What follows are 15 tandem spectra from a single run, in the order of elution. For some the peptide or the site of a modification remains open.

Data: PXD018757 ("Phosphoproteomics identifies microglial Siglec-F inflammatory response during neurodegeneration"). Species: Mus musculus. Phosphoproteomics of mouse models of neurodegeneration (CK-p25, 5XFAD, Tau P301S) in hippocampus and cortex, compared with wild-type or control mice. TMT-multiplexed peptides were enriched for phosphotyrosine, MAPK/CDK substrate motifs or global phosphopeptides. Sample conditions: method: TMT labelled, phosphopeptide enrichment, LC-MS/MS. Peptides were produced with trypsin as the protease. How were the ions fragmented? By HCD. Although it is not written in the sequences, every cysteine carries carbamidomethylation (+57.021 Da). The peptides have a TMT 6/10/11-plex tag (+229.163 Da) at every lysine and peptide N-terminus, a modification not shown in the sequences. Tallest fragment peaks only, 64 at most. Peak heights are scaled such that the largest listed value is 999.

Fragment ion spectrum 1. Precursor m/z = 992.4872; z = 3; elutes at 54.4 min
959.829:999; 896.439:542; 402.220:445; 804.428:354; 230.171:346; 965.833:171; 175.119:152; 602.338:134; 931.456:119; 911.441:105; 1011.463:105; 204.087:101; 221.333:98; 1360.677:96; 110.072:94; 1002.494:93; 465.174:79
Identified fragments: y1 +R 175.119, y8 896.439, y9 +N[Deamidated] 1011.463, y13^2 804.428, b2 +GD 402.220, b4 +VT 602.338, b7 +AEE 931.456, b8 +A 1002.494, parent-H3PO4^3 959.829, immonium H 110.072, cleaved tag 230.171
Proposed sequence: GDVTAEEAAGAS[Phospho]PAKAN[Deamidated]GQENGHVR
Confidence: 90%
Theoretical neutral mass: 2974.4188 Da | Bonds covered: 8 of 24 | From protein: MARCKS-related protein (Marcksl1, P28667) | Organism: Mus musculus | Order not shown by the fragments: G1-D2, V3-T4, A5-E7, A9-S12, P13-A16, G18-V24

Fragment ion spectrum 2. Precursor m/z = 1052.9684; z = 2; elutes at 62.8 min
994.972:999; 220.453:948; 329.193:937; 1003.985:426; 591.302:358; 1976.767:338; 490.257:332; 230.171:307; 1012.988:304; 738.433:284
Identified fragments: y3 +PGR 329.193, b2 +ME 490.257, b3 +T 591.302, cleaved tag 230.171
Proposed sequence: METVSNASSSSNPSS[Phospho]PGR at M+1
Confidence: 40%

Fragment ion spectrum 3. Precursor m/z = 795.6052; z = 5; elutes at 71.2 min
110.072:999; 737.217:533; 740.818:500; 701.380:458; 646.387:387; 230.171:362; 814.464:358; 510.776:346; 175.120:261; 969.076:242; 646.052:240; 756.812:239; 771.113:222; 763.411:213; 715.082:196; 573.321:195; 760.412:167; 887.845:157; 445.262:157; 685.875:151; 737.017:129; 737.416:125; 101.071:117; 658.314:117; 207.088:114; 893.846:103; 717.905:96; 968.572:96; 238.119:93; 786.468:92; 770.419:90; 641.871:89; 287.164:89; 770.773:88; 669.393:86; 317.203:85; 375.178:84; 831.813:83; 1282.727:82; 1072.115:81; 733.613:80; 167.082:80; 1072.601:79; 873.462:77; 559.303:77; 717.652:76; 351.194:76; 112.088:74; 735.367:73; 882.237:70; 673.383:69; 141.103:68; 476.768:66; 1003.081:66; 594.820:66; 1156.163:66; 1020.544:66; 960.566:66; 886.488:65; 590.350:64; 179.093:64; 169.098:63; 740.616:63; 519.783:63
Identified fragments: y1 +R 175.120, y5 658.314, y7 +GK 1072.601, y9 +PL 1282.727, y9^2 641.871, y13^2 968.572, y13^3 646.052, b1 +S 317.203, b2 +Q 445.262, b3 +Q 573.321, b4 +Q 701.380, b5 +L 814.464, y14-H3PO4^2 1003.081, b7-H3PO4 1020.544, b7-H3PO4^2 510.776, b8-H3PO4^2 559.303, b9-H3PO4^2 594.820, a4 673.383, a5 786.468, immonium Q 101.071, immonium H 110.072, immonium R-NH3 112.088, cleaved tag 230.171, y13^3 13C 646.387
Proposed sequence: SQQQLHS[Phospho]PALS[Phospho]PAHS[Phospho]PAKQPLGKPEQER
Confidence: 98%
Theoretical neutral mass: 3972.9622 Da | Bonds covered: 10 of 27 | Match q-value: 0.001 | From protein: Protein bassoon (Bsn, O88737) | Organism: Mus musculus | Order not shown by the fragments: H6-S15, P16-Q19, P20-L21, G22-K23, P24-E27

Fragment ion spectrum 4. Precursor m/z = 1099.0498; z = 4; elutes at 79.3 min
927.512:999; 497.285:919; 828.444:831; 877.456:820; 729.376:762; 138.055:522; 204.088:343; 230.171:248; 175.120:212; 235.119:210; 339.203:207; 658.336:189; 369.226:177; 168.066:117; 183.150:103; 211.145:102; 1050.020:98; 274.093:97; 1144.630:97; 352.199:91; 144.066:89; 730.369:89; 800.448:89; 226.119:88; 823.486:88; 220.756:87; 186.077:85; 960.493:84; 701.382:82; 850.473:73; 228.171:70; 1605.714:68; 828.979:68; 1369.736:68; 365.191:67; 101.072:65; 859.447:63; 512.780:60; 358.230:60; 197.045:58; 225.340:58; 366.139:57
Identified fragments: y1 +R 175.120, y3 +PP 369.226, y5 +GA 497.285, y9 877.456, b1 +Q 358.230, b4 +ENG 658.336, b5 +A 729.376, b6 +V 828.444, b7 +V 927.512, y3-NH3 352.199, y10-H2O 960.493, y15-H2O^2 850.473, a5 701.382, a6 800.448, internal-PL-CO 183.150, internal-PL 211.145, internal-PQ 226.119, internal-PH 235.119, internal-PLQ 339.203, immonium Q 101.072, cleaved tag 230.171
Proposed sequence: QENGAVVPLQAGDGEEGPAPQPHS[Phospho]PPSTKTPPAN[Deamidated]GAPPR at M+1
Confidence: 60%

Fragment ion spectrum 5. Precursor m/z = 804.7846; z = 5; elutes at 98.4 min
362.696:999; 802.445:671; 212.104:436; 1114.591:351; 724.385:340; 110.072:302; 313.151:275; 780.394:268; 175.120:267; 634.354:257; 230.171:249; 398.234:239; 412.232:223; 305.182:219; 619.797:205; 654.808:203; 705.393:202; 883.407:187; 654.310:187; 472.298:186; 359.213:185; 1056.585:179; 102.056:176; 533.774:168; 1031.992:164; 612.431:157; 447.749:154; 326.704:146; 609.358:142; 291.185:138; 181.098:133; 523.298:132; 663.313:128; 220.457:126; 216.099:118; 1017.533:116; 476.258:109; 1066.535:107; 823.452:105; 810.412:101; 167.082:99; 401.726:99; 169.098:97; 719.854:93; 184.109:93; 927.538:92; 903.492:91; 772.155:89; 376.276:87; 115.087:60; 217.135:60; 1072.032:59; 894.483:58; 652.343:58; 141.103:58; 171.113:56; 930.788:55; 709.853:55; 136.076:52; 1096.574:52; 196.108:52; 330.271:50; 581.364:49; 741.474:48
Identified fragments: y1 +R 175.120, y6 634.354, y7 +A 705.393, y8 +P 802.445, y8^2 401.726, y9 +T 903.492, y10 +N 1017.533, y11 +P 1114.591, b1 +E 359.213, b2 +I 472.298, b3 +H 609.358, b3^2 305.182, b4 +D 724.385, b4^2 362.696, b5 +V 823.452, b5^2 412.232, b6 +A 894.483, b6^2 447.749, b7^2 +G 476.258, b8 +D 1066.535, b8^2 533.774, b10^2 +GD 619.797, b11^2 +S 663.313, b12^2 +L 719.854, y11-H2O 1096.574, b11-H2O^2 654.310, a3 581.364, internal-PA-CO 141.103, internal-PA 169.098, internal-VA 171.113, internal-PN-CO 184.109, internal-PN 212.104, internal-NT 216.099, internal-PNT 313.151, immonium E 102.056, immonium H 110.072, cleaved tag 230.171, b11-H2O^2 13C 654.808
Proposed sequence: EIHDVAGDGDSLGS[Phospho]PGPTRS[Phospho]PSLGNVPNTPASTISAR at M+1
Confidence: 45%
Other possibilities: EIHDVAGDGDSLGSPGPTRS[Phospho]PS[Phospho]LGNVPNTPASTISAR at M+1 - 10%; EIHDVAGDGDSLGS[Phospho]PGPTRSPS[Phospho]LGNVPNTPASTISAR at M+1 - 10%; EIHDVAGDGDSLGS[Phospho]PGPT[Phospho]RSPSLGNVPNTPASTISAR at M+1 - 10%

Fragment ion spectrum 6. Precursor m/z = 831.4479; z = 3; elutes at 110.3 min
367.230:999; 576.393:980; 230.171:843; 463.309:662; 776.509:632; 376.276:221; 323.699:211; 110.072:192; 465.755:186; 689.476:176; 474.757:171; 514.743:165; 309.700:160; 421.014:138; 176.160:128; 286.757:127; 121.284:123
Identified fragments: y1 +K 376.276, y2 +S 463.309, y3 +L 576.393, y4 +I 689.476, y5 +S 776.509, b1 +H 367.230, b4-H3PO4^2 323.699, b8-H3PO4^2 474.757, b8-H2O^2 514.743, immonium H 110.072, cleaved tag 230.171
Proposed sequence: HPS[Phospho]LASSGVN[Deamidated]GGTQLSILSK
Confidence: 50%
Other possibilities: HPS[Phospho]LASSGVNGGTQLSILSK at M+1 - 20%; HPSLAS[Phospho]SGVNGGTQLSILSK at M+1 - 5%; HPSLASS[Phospho]GVNGGTQLSILSK at M+1 - 5%
From protein: Pituitary adenylate cyclase-activating polypeptide type I receptor (Adcyap1r1, P70205) | Organism: Mus musculus

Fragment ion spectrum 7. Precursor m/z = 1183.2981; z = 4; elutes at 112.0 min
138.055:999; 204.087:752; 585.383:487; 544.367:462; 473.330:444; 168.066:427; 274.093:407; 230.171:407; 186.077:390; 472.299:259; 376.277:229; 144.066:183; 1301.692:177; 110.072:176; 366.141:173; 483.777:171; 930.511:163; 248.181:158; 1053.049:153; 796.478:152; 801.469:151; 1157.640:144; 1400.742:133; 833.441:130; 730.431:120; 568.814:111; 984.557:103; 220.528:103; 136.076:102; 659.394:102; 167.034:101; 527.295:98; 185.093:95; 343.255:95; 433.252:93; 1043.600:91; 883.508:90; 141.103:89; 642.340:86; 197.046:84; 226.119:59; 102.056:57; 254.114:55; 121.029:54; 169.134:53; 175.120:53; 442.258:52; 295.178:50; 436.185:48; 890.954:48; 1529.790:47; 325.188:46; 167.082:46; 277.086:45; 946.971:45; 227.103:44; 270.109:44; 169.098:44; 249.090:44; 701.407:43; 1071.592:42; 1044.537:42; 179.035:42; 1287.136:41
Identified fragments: y1 +K 376.277, y2 +P 473.330, y3 +A 544.367, y4 +D 659.394, y5 +A 730.431, y6 +A 801.469, y7 +E 930.511, y8 +I 1043.600, y9 +N 1157.640, y14^2 833.441, y15^2 +N[Deamidated] 890.954, y18^2 +PVQ 1053.049, b1 +I 343.255, b2 +E 472.299, b3 +L 585.383, b5 +PN 796.478, b6 +S 883.508, b7 +T 984.557, b8 +S 1071.592, b10 +TE 1301.692, b11 +V 1400.742, b12 +E 1529.790, y18-NH3^2 1044.537, internal-AP-CO 141.103, internal-AP 169.098, internal-EP 227.103, internal-EM[Oxidation]-CO 249.090, internal-EM[Oxidation] 277.086, internal-LPN 325.188, immonium E 102.056, immonium H 110.072, cleaved tag 230.171
Proposed sequence: IELPNSTSTEVEM[Oxidation]T[Phospho]PS[Phospho]SEASEPVQN[Deamidated]GNLSHNIEAADAPK at M+1
Confidence: 85%
Theoretical neutral mass: 4728.1444 Da | Bonds covered: 22 of 38 | From protein: Sodium/potassium/calcium exchanger 2 (Slc24a2, Q8BUN9) | Organism: Mus musculus | Order not shown by the fragments: P4-N5, T9-E10, M13-E21, P22-Q24, G26-H30

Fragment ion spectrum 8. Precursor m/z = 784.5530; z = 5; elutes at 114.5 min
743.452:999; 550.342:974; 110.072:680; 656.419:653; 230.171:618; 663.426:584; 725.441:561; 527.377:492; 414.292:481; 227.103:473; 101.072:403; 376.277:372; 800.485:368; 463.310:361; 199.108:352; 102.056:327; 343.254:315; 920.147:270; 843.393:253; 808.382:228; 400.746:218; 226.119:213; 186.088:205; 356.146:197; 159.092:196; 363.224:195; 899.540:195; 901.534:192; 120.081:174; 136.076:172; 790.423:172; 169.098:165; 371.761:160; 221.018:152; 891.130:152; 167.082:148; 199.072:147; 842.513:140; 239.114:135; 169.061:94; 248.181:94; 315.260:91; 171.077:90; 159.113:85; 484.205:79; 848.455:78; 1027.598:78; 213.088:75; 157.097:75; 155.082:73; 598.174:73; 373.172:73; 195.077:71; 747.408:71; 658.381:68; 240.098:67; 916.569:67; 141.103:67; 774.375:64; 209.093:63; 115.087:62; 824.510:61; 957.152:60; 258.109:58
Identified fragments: y1 +K 376.277, y2 +S 463.310, y3 +S 550.342, y4 +L 663.426, y5 +H 800.485, y5^2 400.746, y6 +T 901.534, b1 +I 343.254, b2 +A 414.292, b3 +L 527.377, b4 +E 656.419, b5 +S 743.452, b6 +V 842.513, b7 +G 899.540, b8 +Q 1027.598, y13-H3PO4^2 808.382, b5-H2O 725.441, b6-H2O 824.510, a1 315.260, internal-VG 157.097, internal-GQ 186.088, internal-PE-CO 199.108, internal-PE-H2O 209.093, internal-QP 226.119, internal-PE 227.103, internal-TH 239.114, internal-EQ-H2O 240.098, internal-EQ 258.109, internal-PEE 356.146, internal-ESVG 373.172, internal-QPEE 484.205, immonium Q 101.072, immonium E 102.056, immonium H 110.072, immonium W 159.092, cleaved tag 230.171
Proposed sequence: IALESVGQPEEQM[Oxidation]ESGNCS[Phospho]GGDDDWTHLSSK at M+1
Confidence: 80%
Other possibilities: IALESVGQPEEQM[Oxidation]ES[Phospho]GNCSGGDDDWTHLSSK at M+1 - 10%
From protein: Sequestosome-1 (Sqstm1, Q64337) | Organism: Mus musculus

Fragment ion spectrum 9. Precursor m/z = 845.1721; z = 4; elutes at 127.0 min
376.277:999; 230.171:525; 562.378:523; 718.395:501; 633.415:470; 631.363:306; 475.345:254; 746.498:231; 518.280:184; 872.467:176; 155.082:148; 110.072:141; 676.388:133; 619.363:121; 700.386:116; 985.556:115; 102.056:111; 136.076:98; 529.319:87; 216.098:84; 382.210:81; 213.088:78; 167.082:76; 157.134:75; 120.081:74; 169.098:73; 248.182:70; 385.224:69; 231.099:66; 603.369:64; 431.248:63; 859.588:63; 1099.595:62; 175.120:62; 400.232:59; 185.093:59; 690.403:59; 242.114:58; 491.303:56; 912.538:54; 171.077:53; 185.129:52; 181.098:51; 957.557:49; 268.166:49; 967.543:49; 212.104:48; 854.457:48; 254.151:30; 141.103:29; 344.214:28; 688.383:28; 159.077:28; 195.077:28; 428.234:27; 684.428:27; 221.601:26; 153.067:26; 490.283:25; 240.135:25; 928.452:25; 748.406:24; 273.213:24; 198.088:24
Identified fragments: y1 +K 376.277, y2 +V 475.345, y3 +S 562.378, y4 +A 633.415, y5 +L 746.498, y6 +I 859.588, b1 +N 344.214, b2 +S 431.248, b3 +S 518.280, b4 +L 631.363, b5 +S 718.395, b7 +PG 872.467, b8 +L 985.556, b9 +N 1099.595, b5-H2O 700.386, b7-H2O 854.457, b8-H2O 967.543, a3 490.283, a4 603.369, a5 690.403, a8 957.557, internal-PG 155.082, internal-AI-CO 157.134, internal-SA 159.077, internal-SP-H2O 167.082, internal-SP 185.093, internal-AI 185.129, internal-ET-H2O 213.088, internal-ET 231.099, internal-SPG 242.114, internal-PGL 268.166, internal-PGLN 382.210, immonium E 102.056, cleaved tag 230.171
Proposed sequence: NSSLSPGLNT[Phospho]SN[Deamidated]GDGSETETTSAILASVK at M+1
Confidence: 20%
Other possibilities: NSSLSPGLNT[Phospho]SNGDGSETETTSAILASVK at M+2 - 15%; NSSLSPGLNTS[Phospho]NGDGSETETTSAILASVK at M+2 - 10%; NSSLSPGLNTSNGDGSETETTS[Phospho]AILASVK at M+2 - 10%

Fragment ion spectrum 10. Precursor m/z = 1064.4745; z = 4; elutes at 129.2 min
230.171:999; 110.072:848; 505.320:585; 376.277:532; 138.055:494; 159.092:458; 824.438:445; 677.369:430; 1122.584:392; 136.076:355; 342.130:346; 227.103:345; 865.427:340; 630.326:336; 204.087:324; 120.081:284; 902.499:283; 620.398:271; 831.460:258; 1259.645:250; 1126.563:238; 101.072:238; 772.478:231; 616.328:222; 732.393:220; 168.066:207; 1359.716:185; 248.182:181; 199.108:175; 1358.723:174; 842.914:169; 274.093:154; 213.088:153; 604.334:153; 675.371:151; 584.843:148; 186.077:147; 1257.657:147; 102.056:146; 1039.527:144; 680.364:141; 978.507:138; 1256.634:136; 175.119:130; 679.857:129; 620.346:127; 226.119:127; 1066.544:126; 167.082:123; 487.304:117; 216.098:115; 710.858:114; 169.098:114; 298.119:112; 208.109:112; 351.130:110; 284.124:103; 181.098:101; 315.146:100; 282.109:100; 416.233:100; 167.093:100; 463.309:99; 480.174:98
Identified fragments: y1 +K 376.277, y2 +E 505.320, y3 +D 620.346, y4 +G 677.369, y5 +F 824.438, y7 +SQ 1039.527, y8 +S 1126.563, b3 +CTI 604.334, b4 +A 675.371, b5 +G 732.393, b6 +V 831.460, b7 +A 902.499, b9 +YG 1122.584, b10 +H 1259.645, b10^2 630.326, b11 +V 1358.723, b11^2 679.857, y2-H2O 487.304, internal-PE-CO 199.108, internal-PD 213.088, internal-QS 216.098, internal-PE 227.103, internal-WQ 315.146, internal-PED 342.130, immonium Q 101.072, immonium E 102.056, immonium H 110.072, immonium F 120.081, immonium Y 136.076, immonium W 159.092, cleaved tag 230.171, b11^2 13C 680.364, b11 13C 1359.716
Proposed sequence: CTIAGVAYGHVPEPEDYGCS[Phospho]PDEWQSSQFGDEK at M+1
Confidence: 75%
Other possibilities: CTIAGVAYGHVPEPEDY[Phospho]GCSPDEWQSSQFGDEK at M+1 - 10%
From protein: Phospholipid-transporting ATPase IA (Atp8a1, P70704) | Organism: Mus musculus

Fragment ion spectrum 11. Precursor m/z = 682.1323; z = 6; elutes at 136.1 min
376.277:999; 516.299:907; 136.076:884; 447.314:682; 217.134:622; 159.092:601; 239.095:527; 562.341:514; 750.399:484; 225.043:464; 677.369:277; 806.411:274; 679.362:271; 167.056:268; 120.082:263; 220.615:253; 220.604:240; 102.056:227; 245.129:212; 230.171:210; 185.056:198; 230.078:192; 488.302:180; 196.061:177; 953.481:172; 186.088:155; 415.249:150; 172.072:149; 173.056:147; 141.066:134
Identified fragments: y1 +K 376.277, y2 +A 447.314, y3 +D 562.341, y4 +D 677.369, y5 +E 806.411, y6 +F 953.481, b2 +GQ 415.249, b3 +T 516.299, b4 +Y 679.362, b5 +A 750.399, a3 488.302, internal-GN 172.072, internal-AN 186.088, internal-PF-CO 217.134, internal-PF 245.129, immonium E 102.056, immonium F 120.082, immonium Y 136.076, immonium W 159.092, cleaved tag 230.171
Proposed sequence: GQTYAT[Phospho]EWSDDESGNPFGGNEANGGANPFEDDAK at M+2
Confidence: 30%
Other possibilities: GQTYAT[Phospho]EWSDDESGNPFGGNEAN[Deamidated]GGANPFEDDAK at M+1 - 25%; GQTYATEWS[Phospho]DDESGNPFGGNEANGGANPFEDDAK at M+2 - 15%; GQTYATEWSDDES[Phospho]GNPFGGNEANGGANPFEDDAK at M+2 - 10%

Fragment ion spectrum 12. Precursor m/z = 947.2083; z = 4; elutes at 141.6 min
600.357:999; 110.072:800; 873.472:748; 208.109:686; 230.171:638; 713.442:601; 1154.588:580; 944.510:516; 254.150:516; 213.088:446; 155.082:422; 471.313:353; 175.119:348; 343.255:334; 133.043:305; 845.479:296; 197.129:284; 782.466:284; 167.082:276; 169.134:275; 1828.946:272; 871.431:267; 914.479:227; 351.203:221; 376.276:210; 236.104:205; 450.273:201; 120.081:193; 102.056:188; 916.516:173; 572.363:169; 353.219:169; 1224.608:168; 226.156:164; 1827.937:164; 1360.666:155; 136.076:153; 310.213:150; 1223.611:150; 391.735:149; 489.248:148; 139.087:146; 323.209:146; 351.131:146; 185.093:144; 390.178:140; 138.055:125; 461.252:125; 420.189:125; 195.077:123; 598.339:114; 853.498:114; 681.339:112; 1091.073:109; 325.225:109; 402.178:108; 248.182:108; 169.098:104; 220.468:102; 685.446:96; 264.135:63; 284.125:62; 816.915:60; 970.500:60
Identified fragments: y1 +R 175.119, y4 +YFI 598.339, y7 +GSE 871.431, y8 +V 970.500, y10 +PS 1154.588, b1 +L 343.255, b2 +Q 471.313, b3 +E 600.357, b4 +L 713.442, b5 +C 873.472, b6 +A 944.510, y11-H3PO4 1223.611, y12-H3PO4 1360.666, y17-H3PO4 1827.937, y17-H3PO4^2 914.479, a3 572.363, a4 685.446, a5 845.479, a6 916.516, internal-PG 155.082, internal-PS-H2O 167.082, internal-AP 169.098, internal-VP-CO 169.134, internal-PS 185.093, internal-VP 197.129, internal-PD 213.088, internal-PGV 254.150, internal-APD 284.125, internal-PVL 310.213, internal-PPGV 351.203, internal-PGVV 353.219, internal-PPGVV 450.273, immonium E 102.056, immonium H 110.072, immonium F 120.081, immonium C(cam) 133.043, immonium Y 136.076, cleaved tag 230.171, y11-H3PO4 13C 1224.608, y17-H3PO4 13C 1828.946
Proposed sequence: LQELCAPDSS[Phospho]PPGVVPVLSAHS[Phospho]PSVGSEYFIR at M+1
Confidence: 70%
Other possibilities: LQELCAPDS[Phospho]SPPGVVPVLSAHS[Phospho]PSVGSEYFIR at M+1 - 20%
From protein: Serine/threonine-protein kinase LMTK1 (Aatk, Q80YE4) | Organism: Mus musculus

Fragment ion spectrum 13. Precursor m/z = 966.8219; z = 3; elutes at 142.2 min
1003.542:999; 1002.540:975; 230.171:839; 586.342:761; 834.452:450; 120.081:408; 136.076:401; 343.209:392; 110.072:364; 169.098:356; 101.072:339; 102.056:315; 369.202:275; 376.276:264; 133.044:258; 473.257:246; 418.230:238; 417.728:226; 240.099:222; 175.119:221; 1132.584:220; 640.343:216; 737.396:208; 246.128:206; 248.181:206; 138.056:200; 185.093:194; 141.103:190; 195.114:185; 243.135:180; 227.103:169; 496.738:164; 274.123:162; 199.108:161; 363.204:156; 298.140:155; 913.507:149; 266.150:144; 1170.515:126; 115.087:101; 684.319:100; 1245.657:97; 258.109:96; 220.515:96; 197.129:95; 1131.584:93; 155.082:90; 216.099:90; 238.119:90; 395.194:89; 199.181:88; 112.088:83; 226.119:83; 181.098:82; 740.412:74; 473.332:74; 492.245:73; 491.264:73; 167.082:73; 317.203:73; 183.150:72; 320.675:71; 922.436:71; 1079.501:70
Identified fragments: y1 +R 175.119, y3 +PA 343.209, y6 +PAE 640.343, y6^2 320.675, y7 +P 737.396, y7^2 369.202, y8 +P 834.452, y8^2 417.728, y10 +PA 1002.540, y11 +E 1131.584, b1 +S 317.203, b4 +SS[Phospho]L 684.319, b9 1170.515, b3-H3PO4 473.257, b4-H3PO4 586.342, b6-H3PO4 740.412, internal-PAP 266.150, internal-EPA 298.140, internal-PAPP 363.204, internal-EPAP 395.194, internal-PPPAE 492.245, immonium Q 101.072, immonium E 102.056, immonium R-NH3 112.088, immonium C(cam) 133.044, cleaved tag 230.171, y8^2 13C 418.230, y10 13C 1003.542, y11 13C 1132.584
Proposed sequence: SSS[Phospho]LPGTACLEQLLEPAPPPAEPAR at M+1
Confidence: 60%
Other possibilities: SS[Phospho]SLPGTACLEQLLEPAPPPAEPAR at M+1 - 35%
From protein: Multiple C2 and transmembrane domain-containing protein 1 (Mctp1, E9PV86) | Organism: Mus musculus

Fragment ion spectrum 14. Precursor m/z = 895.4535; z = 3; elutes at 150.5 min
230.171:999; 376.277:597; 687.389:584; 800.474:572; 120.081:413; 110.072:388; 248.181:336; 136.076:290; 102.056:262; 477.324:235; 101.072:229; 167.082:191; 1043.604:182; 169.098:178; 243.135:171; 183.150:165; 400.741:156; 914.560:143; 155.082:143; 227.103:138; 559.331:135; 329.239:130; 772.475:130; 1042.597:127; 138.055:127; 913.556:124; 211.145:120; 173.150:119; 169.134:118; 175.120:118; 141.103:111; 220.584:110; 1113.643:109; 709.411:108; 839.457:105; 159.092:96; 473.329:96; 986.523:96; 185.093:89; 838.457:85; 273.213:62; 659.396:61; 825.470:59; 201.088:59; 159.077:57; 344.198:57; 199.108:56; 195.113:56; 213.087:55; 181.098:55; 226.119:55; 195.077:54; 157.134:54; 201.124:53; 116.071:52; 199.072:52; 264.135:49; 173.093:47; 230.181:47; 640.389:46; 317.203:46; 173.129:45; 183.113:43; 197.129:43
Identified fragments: y1 +K 376.277, y2 +T 477.324, y3 +Y 640.389, b1 +V 329.239, b3 +TE 559.331, b4 +Q 687.389, b5 +L 800.474, b6 +I 913.556, b7 +E 1042.597, b8 +A 1113.643, y4-H3PO4 709.411, y5-H3PO4 838.457, a4 659.396, a5 772.475, immonium Q 101.072, immonium E 102.056, immonium F 120.081, immonium Y 136.076, cleaved tag 230.171, y5-H3PO4 13C 839.457, b6 13C 914.560, b7 13C 1043.604
Proposed sequence: VTEQLIEAISNGDFES[Phospho]YTK at M+2
Confidence: 90%
Other possibilities: VTEQLIEAIS[Phospho]NGDFESYTK at M+2 - 5%
Theoretical neutral mass: 2681.3243 Da | Bonds covered: 10 of 18 | From protein: Calcium/calmodulin-dependent protein kinase type II subunit alpha (Camk2a, P11798) | Organism: Mus musculus | Order not shown by the fragments: T2-E3, I9-S16

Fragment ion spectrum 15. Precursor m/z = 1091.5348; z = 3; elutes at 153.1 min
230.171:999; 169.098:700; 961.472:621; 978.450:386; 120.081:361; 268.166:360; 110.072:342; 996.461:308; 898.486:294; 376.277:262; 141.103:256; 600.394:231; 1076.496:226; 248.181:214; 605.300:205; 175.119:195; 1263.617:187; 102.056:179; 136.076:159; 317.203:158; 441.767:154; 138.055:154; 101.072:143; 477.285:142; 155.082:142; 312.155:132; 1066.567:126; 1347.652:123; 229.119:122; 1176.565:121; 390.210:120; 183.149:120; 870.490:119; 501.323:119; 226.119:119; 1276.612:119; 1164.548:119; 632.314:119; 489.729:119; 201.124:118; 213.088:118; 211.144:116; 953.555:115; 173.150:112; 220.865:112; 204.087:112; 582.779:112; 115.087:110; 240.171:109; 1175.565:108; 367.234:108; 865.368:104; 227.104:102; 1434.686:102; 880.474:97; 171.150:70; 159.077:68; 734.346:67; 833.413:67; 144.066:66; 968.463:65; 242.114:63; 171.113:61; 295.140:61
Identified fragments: y1 +R 175.119, y4 +GTG 390.210, y7 +GSA 605.300, y8 +E 734.346, y9 +V 833.413, y11 +GA 961.472, y12 +N[Deamidated] 1076.496, y13 +V 1175.565, y14 +T 1276.612, y15 +A 1347.652, y16 +S 1434.686, b1 +S 317.203, b7 996.461, b9 +PA 1164.548, b10 +V 1263.617, b6-H2O 865.368, b7-H3PO4 898.486, b7-H2O 978.450, b9-H3PO4 1066.567, a7 968.463, internal-PAV 268.166, internal-PAVV 367.234, immonium Q 101.072, immonium E 102.056, immonium F 120.081, cleaved tag 230.171, y13 13C 1176.565
Proposed sequence: SPS[Phospho]QSSLPAVVVETFSATVN[Deamidated]GAVEGSAGTGR
Confidence: 90%
Theoretical neutral mass: 3271.5812 Da | Bonds covered: 15 of 30 | From protein: Bridging integrator 1 (Bin1, A0A3Q4EBK4) | Organism: Mus musculus | Order not shown by the fragments: P2-L7, P8-A9, V11-F15, G21-A22, G25-A27, G28-G30